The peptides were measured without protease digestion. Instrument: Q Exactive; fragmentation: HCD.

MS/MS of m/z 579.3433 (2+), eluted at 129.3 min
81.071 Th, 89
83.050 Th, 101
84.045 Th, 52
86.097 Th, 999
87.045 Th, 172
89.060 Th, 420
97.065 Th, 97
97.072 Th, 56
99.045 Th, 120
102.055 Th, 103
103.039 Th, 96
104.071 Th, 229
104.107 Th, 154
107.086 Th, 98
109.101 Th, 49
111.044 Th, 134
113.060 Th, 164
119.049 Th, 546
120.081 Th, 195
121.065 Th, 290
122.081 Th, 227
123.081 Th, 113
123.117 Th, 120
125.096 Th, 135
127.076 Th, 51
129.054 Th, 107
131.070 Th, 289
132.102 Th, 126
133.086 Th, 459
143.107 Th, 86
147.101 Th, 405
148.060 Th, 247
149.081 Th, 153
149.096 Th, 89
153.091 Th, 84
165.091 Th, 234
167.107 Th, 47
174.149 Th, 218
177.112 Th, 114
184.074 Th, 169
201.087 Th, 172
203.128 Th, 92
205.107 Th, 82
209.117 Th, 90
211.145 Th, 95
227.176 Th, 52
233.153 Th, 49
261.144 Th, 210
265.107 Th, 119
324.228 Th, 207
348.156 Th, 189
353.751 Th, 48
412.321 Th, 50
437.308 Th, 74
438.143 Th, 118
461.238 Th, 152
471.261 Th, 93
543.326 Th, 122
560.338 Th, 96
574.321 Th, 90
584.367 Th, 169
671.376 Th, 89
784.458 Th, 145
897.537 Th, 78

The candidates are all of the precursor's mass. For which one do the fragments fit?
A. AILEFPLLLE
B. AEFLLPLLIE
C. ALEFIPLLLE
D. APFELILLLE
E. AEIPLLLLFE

B. Matched b and y ions by option: 7 for A, 10 for B, 8 for C, 5 for D and 2 for E.

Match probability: 0.99
Annotated peaks: immonium E-H2O 84.05; immonium L/I 86.10; immonium E 102.06; immonium F 120.08; y1 148.06; b2 201.09; y2 261.14; internal-LLP 324.23; b3 348.16; internal-LLPL 437.31; b4 461.24; b5 574.32; y5 584.37; b6 671.38; b7 784.46; b8 897.54